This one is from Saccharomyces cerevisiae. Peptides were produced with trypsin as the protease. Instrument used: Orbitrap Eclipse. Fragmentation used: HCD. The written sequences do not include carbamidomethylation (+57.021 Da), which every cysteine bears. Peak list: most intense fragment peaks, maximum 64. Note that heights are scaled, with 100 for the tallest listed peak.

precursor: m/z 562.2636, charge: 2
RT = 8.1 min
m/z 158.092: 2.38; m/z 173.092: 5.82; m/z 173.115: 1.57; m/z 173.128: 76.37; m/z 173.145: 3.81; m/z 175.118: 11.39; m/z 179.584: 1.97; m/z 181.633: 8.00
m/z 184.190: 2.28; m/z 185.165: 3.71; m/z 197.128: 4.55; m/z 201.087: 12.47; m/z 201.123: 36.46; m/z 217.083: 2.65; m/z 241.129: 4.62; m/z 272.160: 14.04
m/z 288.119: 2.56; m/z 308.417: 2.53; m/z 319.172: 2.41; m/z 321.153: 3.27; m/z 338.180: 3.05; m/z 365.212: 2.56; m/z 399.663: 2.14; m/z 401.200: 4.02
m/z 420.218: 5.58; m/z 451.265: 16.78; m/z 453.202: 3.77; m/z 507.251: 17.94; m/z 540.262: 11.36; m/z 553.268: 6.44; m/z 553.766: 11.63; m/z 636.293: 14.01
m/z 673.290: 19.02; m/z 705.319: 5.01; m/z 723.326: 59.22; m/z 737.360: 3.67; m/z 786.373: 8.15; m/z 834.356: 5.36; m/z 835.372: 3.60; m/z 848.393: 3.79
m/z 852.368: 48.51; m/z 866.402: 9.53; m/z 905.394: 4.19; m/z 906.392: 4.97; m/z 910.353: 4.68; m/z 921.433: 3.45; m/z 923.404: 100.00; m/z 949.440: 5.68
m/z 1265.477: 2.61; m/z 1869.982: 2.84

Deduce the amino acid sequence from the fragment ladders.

With m/z 562.2636 and charge 2+, the precursor has a neutral mass of 1122.513 Da.

y series, read from the C-terminus, beginning at water plus a proton (19.018):
y1 175.118: +156.100 = R
y3 319.172: +144.054 = a gap that could be G + S
y4 420.218: +101.046 = T
y5 507.251: +87.033 = S
y6 636.293: +129.042 = E
y7 723.326: +87.033 = S
y8 852.368: +129.042 = E
y9 923.404: +71.036 = A
Gap between the last y ion and the whole peptide (MH+): 200.12 = a gap that could be L/I + S, or T + V

b ladder (N-terminus first), start = proton (1.007):
b2 201.123: +200.116 = a gap that could be L/I + S, or T + V
b3 272.160: +71.037 = A
b4 401.200: +129.040 = E

So far the sequence reads <gap 200.116>AESEST<gap 144.054>R, with masses in place of the unread parts.

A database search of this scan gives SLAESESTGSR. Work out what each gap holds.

- SL: calculated 200.116, observed 200.116
- GS: calculated 144.053, observed 144.054
Its calculated mass is 1122.515 Da, and the precursor gives 1122.513.

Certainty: 0.99
Ions assigned:
158.092: y1-NH3
173.092: int(AE-CO)
173.128: a2
175.118: y1
201.087: int(AE)
201.123: b2
217.083: int(ES)
272.160: b3
288.119: int(AES)
319.172: y3
401.200: b4
420.218: y4
453.202: y9-H2O++
507.251: y5
636.293: y6
705.319: y7-H2O
723.326: y7
834.356: y8-H2O
852.368: y8
905.394: y9-H2O
923.404: y9